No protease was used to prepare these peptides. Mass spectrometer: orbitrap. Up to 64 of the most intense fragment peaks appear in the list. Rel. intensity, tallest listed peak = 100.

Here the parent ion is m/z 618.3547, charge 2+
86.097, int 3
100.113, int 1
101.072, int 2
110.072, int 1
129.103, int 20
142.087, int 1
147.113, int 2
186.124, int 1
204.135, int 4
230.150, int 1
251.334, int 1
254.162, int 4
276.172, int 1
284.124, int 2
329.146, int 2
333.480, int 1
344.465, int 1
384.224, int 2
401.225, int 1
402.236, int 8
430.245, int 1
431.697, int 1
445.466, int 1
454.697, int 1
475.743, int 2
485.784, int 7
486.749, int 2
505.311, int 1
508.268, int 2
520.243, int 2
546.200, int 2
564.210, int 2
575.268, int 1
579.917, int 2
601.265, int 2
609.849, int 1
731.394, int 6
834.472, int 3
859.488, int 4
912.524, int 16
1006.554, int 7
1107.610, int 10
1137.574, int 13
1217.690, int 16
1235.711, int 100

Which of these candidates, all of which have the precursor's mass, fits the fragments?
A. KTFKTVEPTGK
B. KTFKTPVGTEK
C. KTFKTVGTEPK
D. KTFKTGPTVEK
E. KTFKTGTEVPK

A fits best.

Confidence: almost certain, 99%
Fragment assignments: y1-H2O (129.103), y1 (147.113), y2-H2O (186.124), y2 (204.135), b2 (230.150), y4-H2O (384.224), y4 (402.236), y8++ (430.245), b4 (505.311), y7 (731.394), b7 (834.472), y8 (859.488), y9 (1006.554), y10 (1107.610)